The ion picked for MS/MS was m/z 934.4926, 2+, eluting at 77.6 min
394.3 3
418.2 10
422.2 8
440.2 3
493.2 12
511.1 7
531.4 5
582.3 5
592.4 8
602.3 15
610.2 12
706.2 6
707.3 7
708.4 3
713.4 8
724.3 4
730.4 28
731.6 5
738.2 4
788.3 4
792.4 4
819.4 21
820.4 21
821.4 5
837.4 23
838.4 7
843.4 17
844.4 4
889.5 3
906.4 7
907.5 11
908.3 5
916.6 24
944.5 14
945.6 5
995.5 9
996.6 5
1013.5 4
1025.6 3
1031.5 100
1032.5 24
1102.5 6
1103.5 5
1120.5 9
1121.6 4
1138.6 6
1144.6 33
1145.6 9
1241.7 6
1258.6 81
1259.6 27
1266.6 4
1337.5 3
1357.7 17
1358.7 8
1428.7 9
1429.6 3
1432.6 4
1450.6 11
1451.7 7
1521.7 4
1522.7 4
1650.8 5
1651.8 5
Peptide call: EYFAVNLSTLQALAEAK (confidence 0.99)
Monoisotopic mass: 1866.9727 Da; Error: -1.1 ppm; Explained intensity: 88%; Bonds covered: 13 of 16; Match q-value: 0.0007; Observed mass: 1866.971 Da
Assignments: y4 at 418.2, b3-H2O or y8^2 at 422.2, b3 at 440.2, b4-H2O at 493.2, b4 at 511.1, y5 at 531.4, a5 at 582.3, y6 at 602.3, b5 at 610.2, b6-H2O at 706.2, b6-NH3 at 707.3, b6-NH3+i at 708.4, y7-NH3 at 713.4, b6 at 724.3, y7 at 730.4, b7-H2O at 819.4, b7-NH3 at 820.4, b7-NH3+i at 821.4, b7 at 837.4, b7+i at 838.4, y8 at 843.4, y8+i at 844.4, b8-H2O at 906.4, b8-NH3 at 907.5, b8-NH3+i at 908.3, y9 at 944.5, y9+i at 945.6, y10-H2O at 1013.5, y10 at 1031.5, y10+i at 1032.5, b10-H2O at 1120.5, b10 at 1138.6, y11 at 1144.6, y11+i at 1145.6, y12-NH3 at 1241.7, y12 at 1258.6, y12+i at 1259.6, b11 at 1266.6, b12 at 1337.5, y13 at 1357.7, y13+i at 1358.7, y14 at 1428.7, y14+i at 1429.6, b13-H2O at 1432.6, b13 at 1450.6, b13+i at 1451.7, b14 at 1521.7, b14+i at 1522.7, b15 at 1650.8, b15+i at 1651.8

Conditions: Peptides were produced with trypsin as the protease. The measurements used LTQ Orbitrap Velos as the mass spectrometer and CID for fragmentation. The fragment scans are low resolution (about ±0.5 m/z).